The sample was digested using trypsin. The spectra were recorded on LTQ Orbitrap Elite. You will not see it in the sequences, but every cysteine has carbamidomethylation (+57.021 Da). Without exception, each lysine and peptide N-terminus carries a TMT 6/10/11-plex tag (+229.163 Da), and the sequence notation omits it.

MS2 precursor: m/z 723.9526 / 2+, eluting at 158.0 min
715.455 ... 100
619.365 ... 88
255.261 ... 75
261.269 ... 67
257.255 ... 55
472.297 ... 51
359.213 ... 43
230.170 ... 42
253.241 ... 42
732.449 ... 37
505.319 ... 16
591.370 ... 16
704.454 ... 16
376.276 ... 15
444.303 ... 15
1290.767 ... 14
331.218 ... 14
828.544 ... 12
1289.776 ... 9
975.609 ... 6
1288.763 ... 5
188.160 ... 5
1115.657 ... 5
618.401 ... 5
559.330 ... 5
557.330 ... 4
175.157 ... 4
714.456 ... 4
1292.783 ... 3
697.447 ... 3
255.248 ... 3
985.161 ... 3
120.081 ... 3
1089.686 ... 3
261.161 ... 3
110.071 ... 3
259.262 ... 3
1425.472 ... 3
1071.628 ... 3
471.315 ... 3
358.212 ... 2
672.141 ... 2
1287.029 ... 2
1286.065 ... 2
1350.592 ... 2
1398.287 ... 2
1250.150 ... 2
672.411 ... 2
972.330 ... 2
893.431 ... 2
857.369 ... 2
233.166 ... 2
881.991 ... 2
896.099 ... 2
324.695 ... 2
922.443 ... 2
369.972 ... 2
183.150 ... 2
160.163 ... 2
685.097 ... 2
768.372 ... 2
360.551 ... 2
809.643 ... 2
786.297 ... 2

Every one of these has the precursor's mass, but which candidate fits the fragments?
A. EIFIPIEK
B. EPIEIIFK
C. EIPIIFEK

A, peptide EIFIPIEK.

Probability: 99%
What each peak is: [(715.455, "y4+"), (619.365, "b3+"), (472.297, "b2+"), (359.213, "b1+"), (230.170, "intact tag"), (732.449, "b4+"), (505.319, "y2+"), (591.370, "a3+"), (704.454, "a4+"), (376.276, "y1+"), (444.303, "a2+"), (331.218, "a1+"), (828.544, "y5+"), (975.609, "y6+"), (618.401, "y3+"), (697.447, "y4-H2O+"), (120.081, "imm(F)"), (261.161, "internal-IF"), (1071.628, "b7+"), (358.212, "internal-FIP"), (233.166, "internal-IF-CO")]